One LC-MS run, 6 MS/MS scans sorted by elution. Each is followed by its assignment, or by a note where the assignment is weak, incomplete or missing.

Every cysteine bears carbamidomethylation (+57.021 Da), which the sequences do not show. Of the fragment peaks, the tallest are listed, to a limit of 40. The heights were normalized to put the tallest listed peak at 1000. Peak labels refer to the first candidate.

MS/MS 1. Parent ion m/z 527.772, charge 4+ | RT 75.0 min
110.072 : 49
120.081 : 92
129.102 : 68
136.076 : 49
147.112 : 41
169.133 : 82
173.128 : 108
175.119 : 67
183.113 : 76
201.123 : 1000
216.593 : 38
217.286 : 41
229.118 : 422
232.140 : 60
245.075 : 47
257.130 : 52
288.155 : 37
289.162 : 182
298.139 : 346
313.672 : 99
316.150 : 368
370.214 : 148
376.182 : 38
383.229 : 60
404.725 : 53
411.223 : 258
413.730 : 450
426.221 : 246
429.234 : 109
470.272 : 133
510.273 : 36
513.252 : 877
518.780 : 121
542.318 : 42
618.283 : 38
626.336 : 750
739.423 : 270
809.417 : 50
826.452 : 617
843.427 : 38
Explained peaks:
ion	m/z
imm H	110.072
y1	175.119
a2	201.123
b2	229.118
int AIEP	411.223
y7	843.427
Suggested sequence: LDEVITSHGAIEPDKDNVR, 0.60
Probable co-eluting peptide: DLSLLSHGGR, charge 2, m/z 527.79; its peaks: y2 232.140, y3 289.162, b3 316.150, y4 426.221, b4 429.234, y5 513.252, b5 542.318, y6 626.336, y7 739.423, y8 826.452

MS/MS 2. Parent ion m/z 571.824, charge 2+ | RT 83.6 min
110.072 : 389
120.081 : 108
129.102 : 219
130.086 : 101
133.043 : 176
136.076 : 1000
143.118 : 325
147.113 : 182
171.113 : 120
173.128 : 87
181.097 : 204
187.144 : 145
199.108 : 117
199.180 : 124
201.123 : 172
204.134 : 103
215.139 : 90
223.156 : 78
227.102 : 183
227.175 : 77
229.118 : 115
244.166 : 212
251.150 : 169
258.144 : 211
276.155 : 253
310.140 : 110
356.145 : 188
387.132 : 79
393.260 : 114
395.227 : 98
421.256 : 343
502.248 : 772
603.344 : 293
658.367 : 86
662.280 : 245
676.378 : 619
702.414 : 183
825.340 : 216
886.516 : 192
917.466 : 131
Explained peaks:
ion	m/z
y1-H2O	129.102
y1-NH3	130.086
y1	147.113
a2	199.108
y2	204.134
b2	227.102
b3-H2O	310.140
y6	603.344
y7	702.414
Suggested sequence: EPTLVTGLQGK, 0.90
Modifications: none
Share of listed intensity explained: 17%
Protein match: Probable E3 ubiquitin-protein ligase HERC1 (HERC1, Q15751)
Organism: Homo sapiens
Order taken from the database: E1-P2, T3-L4, T6-Q9

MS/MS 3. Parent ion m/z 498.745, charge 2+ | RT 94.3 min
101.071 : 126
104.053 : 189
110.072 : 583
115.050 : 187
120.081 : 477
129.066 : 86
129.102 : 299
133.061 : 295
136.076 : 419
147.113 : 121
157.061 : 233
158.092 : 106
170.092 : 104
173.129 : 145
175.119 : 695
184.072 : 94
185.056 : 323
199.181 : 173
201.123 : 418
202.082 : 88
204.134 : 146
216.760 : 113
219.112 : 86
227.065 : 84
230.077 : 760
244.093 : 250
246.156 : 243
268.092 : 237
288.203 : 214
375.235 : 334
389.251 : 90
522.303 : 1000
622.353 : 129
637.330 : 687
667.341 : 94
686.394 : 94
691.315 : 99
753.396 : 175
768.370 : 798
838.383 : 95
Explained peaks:
ion	m/z
imm Q	101.071
imm M	104.053
imm F	120.081
y1-H2O	129.102
y1	147.113
y2	204.134
b2-NH3	227.065
b2	244.093
y6	622.353
y7	753.396
Suggested sequence: DQMASFLGK, 0.90
Modifications: none
Share of listed intensity explained: 18%
Protein match: Isoform 4 of Mitochondrial adenyl nucleotide antiporter SLC25A25 (SLC25A25, Q6KCM7-4)
Organism: Homo sapiens
Order taken from the database: D1-Q2, A4-L7

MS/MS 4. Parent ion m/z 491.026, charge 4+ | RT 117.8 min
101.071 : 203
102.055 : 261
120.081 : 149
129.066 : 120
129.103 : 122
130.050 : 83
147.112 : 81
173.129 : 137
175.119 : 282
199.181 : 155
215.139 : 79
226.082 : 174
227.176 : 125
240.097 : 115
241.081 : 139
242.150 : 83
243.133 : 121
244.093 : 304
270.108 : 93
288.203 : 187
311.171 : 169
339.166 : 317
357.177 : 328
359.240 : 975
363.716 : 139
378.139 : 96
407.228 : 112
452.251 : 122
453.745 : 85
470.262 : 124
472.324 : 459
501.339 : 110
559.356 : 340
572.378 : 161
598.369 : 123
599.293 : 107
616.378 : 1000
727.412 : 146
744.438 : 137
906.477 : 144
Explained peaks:
ion	m/z
imm Q	101.071
imm E	102.055
y1-H2O	129.103
y1	147.112
b7++	453.745
y5	501.339
y6	572.378
b7	906.477
Suggested sequence: RLEHQLEPGDTLAGLALK, 0.60
Probable co-eluting peptide: ENLLEEQGSIALR, charge 3, m/z 491.26; its peaks: y1 175.119, b2 244.093, y2 288.203, b3 357.177, y3 359.240, b4 470.262, y4 472.324, y5 559.356, y6 616.378, y7 744.438

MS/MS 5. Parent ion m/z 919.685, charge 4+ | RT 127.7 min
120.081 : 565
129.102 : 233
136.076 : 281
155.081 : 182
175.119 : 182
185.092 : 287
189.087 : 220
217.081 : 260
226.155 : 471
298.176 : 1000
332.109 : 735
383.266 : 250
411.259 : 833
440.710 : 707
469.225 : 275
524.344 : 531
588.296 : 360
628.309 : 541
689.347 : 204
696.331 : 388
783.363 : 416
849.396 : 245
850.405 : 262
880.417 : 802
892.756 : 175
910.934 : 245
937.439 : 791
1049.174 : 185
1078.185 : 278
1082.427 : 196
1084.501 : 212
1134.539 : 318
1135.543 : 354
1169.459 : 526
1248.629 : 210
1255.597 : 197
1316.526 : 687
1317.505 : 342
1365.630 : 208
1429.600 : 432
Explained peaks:
ion	m/z
imm F	120.081
imm Y	136.076
y1	175.119
a2	189.087
b2	217.081
b3	332.109
y8++	440.710
y9++	469.225
y6	696.331
y7	783.363
y8	880.417
y25+++	892.756
y9	937.439
y10	1084.501
Suggested sequence: SEDLSSGVPKPPAASILHSHSYSDEFGPSGTDFTR, 0.90
Modifications: none
Share of listed intensity explained: 39%
Protein match: Ras/Rap GTPase-activating protein SynGAP (SYNGAP1, Q96PV0)
Organism: Homo sapiens
Order taken from the database: S1-E2, L4-K10, P11-E25, G30-T34

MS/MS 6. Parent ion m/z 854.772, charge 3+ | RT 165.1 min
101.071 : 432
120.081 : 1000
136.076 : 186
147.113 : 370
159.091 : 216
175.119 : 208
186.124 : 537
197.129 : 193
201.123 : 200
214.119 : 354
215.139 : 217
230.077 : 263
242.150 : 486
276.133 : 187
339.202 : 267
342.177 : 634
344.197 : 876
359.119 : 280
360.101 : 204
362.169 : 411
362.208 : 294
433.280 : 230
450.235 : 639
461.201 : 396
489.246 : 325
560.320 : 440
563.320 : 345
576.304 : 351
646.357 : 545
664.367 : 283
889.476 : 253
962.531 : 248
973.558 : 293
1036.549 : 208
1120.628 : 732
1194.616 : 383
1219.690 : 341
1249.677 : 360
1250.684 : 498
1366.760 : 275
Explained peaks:
ion	m/z
imm Q	101.071
imm F	120.081
y1	147.113
imm W	159.091
int PIQ	339.202
b4	450.235
int PFTD	461.201
y4	560.320
b5	563.320
b6-H2O	646.357
b6	664.367
y7	889.476
y8	1036.549
y10	1194.616
Suggested sequence: [Gln->pyro-Glu]-QPIQITMPFTDIGTFETVWQVK, 0.90
Modifications: cyclisation to pyroglutamate on the N-terminus
Share of listed intensity explained: 39%
Protein match: CB1 cannabinoid receptor-interacting protein 1 (CNRIP1, Q96F85)
Organism: Homo sapiens
Order taken from the database: Q1-Q4, M7-I12, G13-T14, E16-V18, W19-V21

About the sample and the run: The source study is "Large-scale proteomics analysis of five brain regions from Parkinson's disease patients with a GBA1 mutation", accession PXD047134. Sample origin: Homo sapiens. The sample: material: brain tissue; clinical group: idiopathic Parkinson's disease. For digestion, trypsin was used. The peptide ions were fragmented by HCD; the mass spectrometer was Q Exactive HF.